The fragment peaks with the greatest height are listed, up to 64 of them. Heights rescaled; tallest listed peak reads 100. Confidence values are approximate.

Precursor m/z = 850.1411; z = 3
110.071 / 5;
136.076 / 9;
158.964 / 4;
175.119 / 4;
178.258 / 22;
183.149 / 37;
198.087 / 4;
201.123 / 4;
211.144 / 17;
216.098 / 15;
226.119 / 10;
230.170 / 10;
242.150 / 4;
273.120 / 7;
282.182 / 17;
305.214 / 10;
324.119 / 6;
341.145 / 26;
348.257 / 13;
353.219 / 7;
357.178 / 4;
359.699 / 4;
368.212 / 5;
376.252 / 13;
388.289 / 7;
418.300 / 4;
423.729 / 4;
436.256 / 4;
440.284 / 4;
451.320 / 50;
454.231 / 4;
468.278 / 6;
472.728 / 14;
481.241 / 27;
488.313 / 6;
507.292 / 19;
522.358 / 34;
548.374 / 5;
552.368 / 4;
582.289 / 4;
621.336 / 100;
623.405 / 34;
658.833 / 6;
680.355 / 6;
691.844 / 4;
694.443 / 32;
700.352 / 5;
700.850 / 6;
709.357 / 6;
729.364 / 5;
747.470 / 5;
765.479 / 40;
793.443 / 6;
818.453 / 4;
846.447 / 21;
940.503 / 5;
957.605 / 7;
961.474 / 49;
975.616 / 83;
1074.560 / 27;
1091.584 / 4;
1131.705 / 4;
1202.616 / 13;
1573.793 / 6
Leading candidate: [TMTpro]-AMNPQDLQNTGVPIAATAK[TMTpro] [0.99]
PTMs: a TMTpro tag on the N-terminus and a TMTpro tag on K19
Formula: C98[13C]14H188N26[15N]4O34S
Calculated monoisotopic mass: 2547.3976 Da
Cleavages seen: 14 of 18
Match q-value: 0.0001
Protein: Rab3 GTPase-activating protein non-catalytic subunit (Rab3gap2, Q8BMG7)
Residues: 1316-1334
Measured neutral mass: 2547.401 Da
Peak assignments:
183.149  int PI-CO
198.087  int NT-H2O
211.144  int PI
216.098  int NT
226.119  int PQ
242.150  int LQ
273.120  int NTG
282.182  int PIA
305.214  intact tag
341.145  int PQD
348.257  a1+
353.219  int PIAA
357.178  int QDL
376.252  b1+
451.320  y1+
454.231  int PQDL
488.313  y7++
507.292  b2+
522.358  y2+
582.289  int PQDLQ
621.336  b3+
623.405  y3+
694.443  y4+
747.470  y5-H2O+
765.479  y5+
818.453  a5+
846.447  b5+
957.605  y7-H2O+
961.474  b6+
975.616  y7+
1074.560  b7+
1131.705  y9+
1202.616  b8+
1573.793  b12+

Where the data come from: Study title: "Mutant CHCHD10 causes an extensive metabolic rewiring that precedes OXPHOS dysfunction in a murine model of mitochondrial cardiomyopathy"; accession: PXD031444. Taxon: Mus musculus. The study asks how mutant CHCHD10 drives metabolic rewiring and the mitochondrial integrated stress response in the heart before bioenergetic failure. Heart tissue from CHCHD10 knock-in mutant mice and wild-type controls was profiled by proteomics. Experimental condition: material: heart. The proteins had been digested by trypsin. The peptide ions were fragmented by HCD; the mass spectrometer was Orbitrap Fusion Lumos.